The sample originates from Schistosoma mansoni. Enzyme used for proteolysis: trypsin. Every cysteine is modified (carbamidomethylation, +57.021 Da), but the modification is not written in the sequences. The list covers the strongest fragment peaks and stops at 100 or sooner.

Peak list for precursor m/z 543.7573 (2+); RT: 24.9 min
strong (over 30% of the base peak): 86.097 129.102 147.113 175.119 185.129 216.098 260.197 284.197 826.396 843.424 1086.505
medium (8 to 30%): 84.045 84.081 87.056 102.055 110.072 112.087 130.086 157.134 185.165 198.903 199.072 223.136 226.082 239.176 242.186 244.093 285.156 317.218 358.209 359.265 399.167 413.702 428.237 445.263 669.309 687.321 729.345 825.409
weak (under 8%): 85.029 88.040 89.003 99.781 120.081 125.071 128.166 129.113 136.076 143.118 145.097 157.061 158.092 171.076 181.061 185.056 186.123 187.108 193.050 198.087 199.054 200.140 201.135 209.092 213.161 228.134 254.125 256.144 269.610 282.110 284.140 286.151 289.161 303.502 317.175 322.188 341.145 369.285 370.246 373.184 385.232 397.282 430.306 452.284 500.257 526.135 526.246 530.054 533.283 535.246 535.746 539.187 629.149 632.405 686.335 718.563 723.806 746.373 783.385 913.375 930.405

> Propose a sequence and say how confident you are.
NEPWDNRR
Match probability: 90%
Next best: none

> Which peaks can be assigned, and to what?
843.42: y6
1086.51: p
826.40: y6-NH3
175.12: y1
216.10: a2
729.35: y5-NH3
399.17: internal PWD
102.06: immonium E
445.26: y3
112.09: immonium R-NH3
669.31: internal PWDNR
244.09: b2
226.08: b2-H2O
825.41: y6-H2O
428.24: y3-NH3
413.70: y6-NH3²⁺
87.06: a1
84.05: immonium E-H2O
535.25: p-NH3²⁺
341.15: b3
88.04: immonium D
746.37: y5
129.11: immonium R
158.09: y1-NH3

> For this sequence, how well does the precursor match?
Against the calculated m/z of 543.7574, the error is -0.2 ppm.

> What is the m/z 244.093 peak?
At m/z 244.093 the ion is b2, which denotes the first 2 residues (NE), charge 1+.

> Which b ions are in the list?
b2 and b3.

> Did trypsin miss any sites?
1: after R7.